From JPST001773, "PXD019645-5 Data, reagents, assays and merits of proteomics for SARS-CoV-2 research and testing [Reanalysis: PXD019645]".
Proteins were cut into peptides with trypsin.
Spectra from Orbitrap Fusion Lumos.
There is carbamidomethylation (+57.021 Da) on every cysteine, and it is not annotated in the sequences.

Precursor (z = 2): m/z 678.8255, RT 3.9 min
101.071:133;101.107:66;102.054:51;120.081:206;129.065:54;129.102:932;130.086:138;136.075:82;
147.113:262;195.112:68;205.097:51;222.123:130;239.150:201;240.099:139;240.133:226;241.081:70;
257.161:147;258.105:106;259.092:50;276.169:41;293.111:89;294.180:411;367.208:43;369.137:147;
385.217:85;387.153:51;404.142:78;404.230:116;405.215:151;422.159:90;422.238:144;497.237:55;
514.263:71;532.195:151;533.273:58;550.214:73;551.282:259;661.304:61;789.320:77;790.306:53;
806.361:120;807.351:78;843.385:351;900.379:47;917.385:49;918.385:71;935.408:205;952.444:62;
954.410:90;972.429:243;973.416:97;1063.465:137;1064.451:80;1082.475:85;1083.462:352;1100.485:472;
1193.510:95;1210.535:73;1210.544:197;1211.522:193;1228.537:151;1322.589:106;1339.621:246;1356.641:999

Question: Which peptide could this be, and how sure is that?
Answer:
- KQQEYEEQFK (0.99)

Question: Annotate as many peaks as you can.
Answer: y1 = 147.113, y2 = 294.180, y3 = 422.238, y4 = 551.282, y6 = 843.385, y7 = 972.429, y8 = 1100.485, y9 = 1228.537, b2 = 257.161, b3 = 385.217, b4 = 514.263, b6 = 806.361, b7 = 935.408, b8 = 1063.465, b9 = 1210.535, y1-H2O = 129.102, y1-NH3 = 130.086, y2-H2O = 276.169, y3-H2O = 404.230, y3-NH3 = 405.215, y4-H2O = 533.273, y7-H2O = 954.410, y8-H2O = 1082.475, y8-NH3 = 1083.462, y9-NH3 = 1211.522, b2-H2O = 239.150, b2-NH3 = 240.133, b3-H2O = 367.208, b4-NH3 = 497.237, b7-NH3 = 918.385, b9-NH3 = 1193.510, a1 = 101.107, precursor = 1356.641, internal QE-H2O = 240.099, internal EE-H2O = 241.081, internal QE = 258.105, internal EE = 259.092, internal EY = 293.111, internal QEYE = 550.214, immonium Q = 101.071, immonium E = 102.054, immonium F = 120.081, immonium Y = 136.075

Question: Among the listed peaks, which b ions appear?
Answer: b2, b3, b4, b6, b7, b8 and b9.